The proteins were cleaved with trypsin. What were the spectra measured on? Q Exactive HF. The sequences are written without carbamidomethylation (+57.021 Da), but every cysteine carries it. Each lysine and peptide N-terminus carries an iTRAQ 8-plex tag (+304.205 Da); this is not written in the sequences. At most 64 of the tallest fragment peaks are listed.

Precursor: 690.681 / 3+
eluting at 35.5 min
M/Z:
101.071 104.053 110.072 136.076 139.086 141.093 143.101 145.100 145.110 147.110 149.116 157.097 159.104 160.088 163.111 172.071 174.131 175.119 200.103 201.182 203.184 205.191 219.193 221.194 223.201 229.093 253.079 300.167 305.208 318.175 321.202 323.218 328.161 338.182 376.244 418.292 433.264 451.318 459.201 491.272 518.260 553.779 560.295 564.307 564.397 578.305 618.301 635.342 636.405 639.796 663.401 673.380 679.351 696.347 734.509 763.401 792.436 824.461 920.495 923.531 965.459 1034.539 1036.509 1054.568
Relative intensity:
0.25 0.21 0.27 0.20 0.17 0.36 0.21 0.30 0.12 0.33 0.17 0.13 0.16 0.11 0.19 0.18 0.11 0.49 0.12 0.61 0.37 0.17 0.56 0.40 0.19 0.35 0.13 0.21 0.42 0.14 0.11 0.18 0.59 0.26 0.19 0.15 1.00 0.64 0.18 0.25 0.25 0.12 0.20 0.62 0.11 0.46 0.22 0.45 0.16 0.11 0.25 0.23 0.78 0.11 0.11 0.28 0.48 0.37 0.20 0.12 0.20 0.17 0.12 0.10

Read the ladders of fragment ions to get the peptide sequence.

Neutral mass 2069.021 Da (precursor m/z 690.681, 3+).

y series, read from the C-terminus, beginning at water plus a proton (19.018):
y1 175.119: +156.101 = R
y2 338.182: +163.063 = Y
y 679.351: +341.169 = a gap that this step does not resolve
y 792.436: +113.085 = L/I
y 920.495: +128.059 = Q
y 1034.539: +114.044 = N
From the end of the y ladder to the whole peptide (MH+): 1035.49 = a gap that this step does not resolve

b series, read from the N-terminus, starting from a proton (1.007):
b1 433.264: +432.257 = Q with the terminal +304.21
b2 564.307: +131.043 = M
b3 635.342: +71.035 = A
b4 763.401: +128.059 = Q
b6 965.459: +202.058 = a gap that may be A + M, or D + S (this step gives no order)
b7 1036.509: +71.050 = A

These singly charged ions give only part of the sequence: QMAQ[gap 202.058]ANQL[gap 341.169]YR. I and L are not distinguished.

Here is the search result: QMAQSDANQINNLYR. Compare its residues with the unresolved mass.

Gap 202.058 -> SD (202.059)
Gap 341.169 -> NNL (341.170)
The peptide's calculated mass is 2069.027 Da.

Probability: 0.99
Fragment matches: 175.119 is y1 +R | 338.182 is y2 +Y | 679.351 is y5 +NNL | 792.436 is y6 +I | 920.495 is y7 +Q | 1034.539 is y8 +N | 433.264 is b1 +Q | 564.307 is b2 +M | 635.342 is b3 +A | 763.401 is b4 +Q | 965.459 is b6 +SD | 1036.509 is b7 +A | 101.071 is immonium Q | 104.053 is immonium M | 136.076 is immonium Y